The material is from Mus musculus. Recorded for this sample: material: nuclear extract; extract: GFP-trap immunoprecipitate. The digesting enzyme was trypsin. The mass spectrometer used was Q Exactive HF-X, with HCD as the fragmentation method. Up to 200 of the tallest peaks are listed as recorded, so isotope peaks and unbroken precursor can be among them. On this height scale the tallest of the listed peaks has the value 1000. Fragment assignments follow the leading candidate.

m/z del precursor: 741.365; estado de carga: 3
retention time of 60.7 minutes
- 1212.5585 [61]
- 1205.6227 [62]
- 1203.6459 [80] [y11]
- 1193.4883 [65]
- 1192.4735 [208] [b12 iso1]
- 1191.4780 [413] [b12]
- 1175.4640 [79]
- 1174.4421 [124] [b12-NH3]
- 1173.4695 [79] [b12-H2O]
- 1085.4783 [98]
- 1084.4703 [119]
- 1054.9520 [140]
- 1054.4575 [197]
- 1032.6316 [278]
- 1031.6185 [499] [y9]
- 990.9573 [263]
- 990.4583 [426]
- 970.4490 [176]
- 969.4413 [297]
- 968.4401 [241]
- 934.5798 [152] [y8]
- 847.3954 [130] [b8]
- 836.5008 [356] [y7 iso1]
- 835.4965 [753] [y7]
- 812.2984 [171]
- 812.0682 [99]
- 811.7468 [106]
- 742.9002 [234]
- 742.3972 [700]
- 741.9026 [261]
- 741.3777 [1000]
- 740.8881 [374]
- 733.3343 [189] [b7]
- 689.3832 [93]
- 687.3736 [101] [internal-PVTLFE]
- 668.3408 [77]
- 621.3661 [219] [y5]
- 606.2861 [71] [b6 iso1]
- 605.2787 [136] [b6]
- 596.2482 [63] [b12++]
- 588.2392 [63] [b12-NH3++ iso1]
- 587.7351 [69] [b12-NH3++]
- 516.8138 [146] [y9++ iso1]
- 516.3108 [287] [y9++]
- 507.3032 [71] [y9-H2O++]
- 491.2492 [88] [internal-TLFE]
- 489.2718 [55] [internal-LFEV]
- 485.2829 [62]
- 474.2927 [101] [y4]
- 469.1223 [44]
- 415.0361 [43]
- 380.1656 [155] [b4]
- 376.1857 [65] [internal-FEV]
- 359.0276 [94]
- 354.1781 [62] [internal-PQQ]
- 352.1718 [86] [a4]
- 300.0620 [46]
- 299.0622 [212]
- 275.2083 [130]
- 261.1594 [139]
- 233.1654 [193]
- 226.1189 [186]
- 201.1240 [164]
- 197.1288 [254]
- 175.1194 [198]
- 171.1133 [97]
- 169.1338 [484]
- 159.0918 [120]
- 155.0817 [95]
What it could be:
#1 ANGHPQQNGDGDPVTLFEVVK (highly likely)
PTMs: none
Formula: C96H148N28O33
Explained intensity: 37%
Protein match: Cohesin subunit SA-1 (Stag1, Q9D3E6)
Position in protein: 72-92
Protein's organism: Mus musculus
Residues the ladder does not order: A1-H4, P5-Q6, G9-D10, G11-D12, T15-L16, E18-K21